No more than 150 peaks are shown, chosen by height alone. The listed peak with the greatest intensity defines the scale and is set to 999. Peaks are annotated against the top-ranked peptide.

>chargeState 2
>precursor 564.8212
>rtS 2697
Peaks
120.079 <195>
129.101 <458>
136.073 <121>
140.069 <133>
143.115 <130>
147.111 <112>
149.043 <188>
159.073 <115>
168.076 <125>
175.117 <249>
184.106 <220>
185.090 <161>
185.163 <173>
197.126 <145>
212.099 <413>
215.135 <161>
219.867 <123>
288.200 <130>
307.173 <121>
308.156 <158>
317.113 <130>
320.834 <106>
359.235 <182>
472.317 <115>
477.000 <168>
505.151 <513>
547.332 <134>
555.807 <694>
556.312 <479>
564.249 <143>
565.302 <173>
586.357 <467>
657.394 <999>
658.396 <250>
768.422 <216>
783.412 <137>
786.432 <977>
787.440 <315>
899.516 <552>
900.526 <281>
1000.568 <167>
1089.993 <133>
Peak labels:
175.117 y1 +R
288.200 y2 +L
359.235 y3 +A
472.317 y4 +L
586.357 y5 +N
657.394 y6 +A
786.432 y7 +E
899.516 y8 +I
1000.568 y9 +T
768.422 y7-H2O
212.099 b2-H2O
555.807 prec-H2O(2+)
197.126 TI-H2O internal
215.135 TI internal
556.312 prec-H2O(2+)+i
658.396 y6+i
787.440 y7+i
900.526 y8+i
Peptide: QTIEANLALR
Probability correct: 99%
Alternatives: nothing close
Chemical formula: C48H85N15O16 | Error: -1.8 ppm | Intensity explained: 62% | Bond coverage: 9 of 9 | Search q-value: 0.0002 | Species: Arabidopsis thaliana | Observed mass: 1127.628 Da | Order taken from the database: none

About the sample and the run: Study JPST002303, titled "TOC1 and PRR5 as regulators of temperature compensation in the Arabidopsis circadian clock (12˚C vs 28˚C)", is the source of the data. The sample was taken from Arabidopsis thaliana. Digestion was done with trypsin. Instrument: Orbitrap Exploris 480, HCD.